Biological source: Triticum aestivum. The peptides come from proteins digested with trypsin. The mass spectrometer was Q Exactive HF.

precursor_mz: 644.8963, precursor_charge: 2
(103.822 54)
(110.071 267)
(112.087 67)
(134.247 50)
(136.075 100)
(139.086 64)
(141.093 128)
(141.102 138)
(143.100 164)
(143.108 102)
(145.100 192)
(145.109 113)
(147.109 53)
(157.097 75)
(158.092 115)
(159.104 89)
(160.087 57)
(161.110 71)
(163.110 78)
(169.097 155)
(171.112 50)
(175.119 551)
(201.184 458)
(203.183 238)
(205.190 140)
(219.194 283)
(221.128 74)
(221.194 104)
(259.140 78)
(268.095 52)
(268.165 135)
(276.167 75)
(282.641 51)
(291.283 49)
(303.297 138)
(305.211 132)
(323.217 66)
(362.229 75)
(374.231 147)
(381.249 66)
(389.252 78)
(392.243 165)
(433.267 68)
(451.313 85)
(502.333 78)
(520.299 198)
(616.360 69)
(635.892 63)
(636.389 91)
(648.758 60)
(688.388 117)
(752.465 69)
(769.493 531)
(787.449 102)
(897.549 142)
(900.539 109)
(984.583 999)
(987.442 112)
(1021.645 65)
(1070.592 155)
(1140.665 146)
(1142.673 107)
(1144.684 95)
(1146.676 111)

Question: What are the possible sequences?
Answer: [iTRAQ8plex]-SQPAVLLTR
Confidence in the match: near certain, 99%

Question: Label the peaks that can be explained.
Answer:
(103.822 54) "none"
(110.071 267) "none"
(112.087 67) "imm(R-NH3)"
(134.247 50) "none"
(136.075 100) "none"
(139.086 64) "none"
(141.093 128) "none"
(141.102 138) "none"
(143.100 164) "none"
(143.108 102) "none"
(145.100 192) "none"
(145.109 113) "none"
(147.109 53) "none"
(157.097 75) "none"
(158.092 115) "y1-NH3"
(159.104 89) "none"
(160.087 57) "none"
(161.110 71) "none"
(163.110 78) "none"
(169.097 155) "none"
(171.112 50) "none"
(175.119 551) "y1"
(201.184 458) "none"
(203.183 238) "none"
(205.190 140) "none"
(219.194 283) "none"
(221.128 74) "none"
(221.194 104) "none"
(259.140 78) "y2-NH3"
(268.095 52) "none"
(268.165 135) "PAV internal"
(276.167 75) "y2"
(282.641 51) "none"
(291.283 49) "none"
(303.297 138) "none"
(305.211 132) "cleaved tag"
(323.217 66) "none"
(362.229 75) "none"
(374.231 147) "none"
(381.249 66) "PAVL internal"
(389.252 78) "y3"
(392.243 165) "b1"
(433.267 68) "none"
(451.313 85) "none"
(502.333 78) "y4"
(520.299 198) "b2"
(616.360 69) "none"
(635.892 63) "parent-H2O²⁺"
(636.389 91) "parent-NH3²⁺"
(648.758 60) "none"
(688.388 117) "b4"
(752.465 69) "y7-NH3"
(769.493 531) "y7"
(787.449 102) "b5"
(897.549 142) "y8"
(900.539 109) "b6"
(984.583 999) "none"
(987.442 112) "none"
(1021.645 65) "none"
(1070.592 155) "none"
(1140.665 146) "none"
(1142.673 107) "none"
(1144.684 95) "none"
(1146.676 111) "none"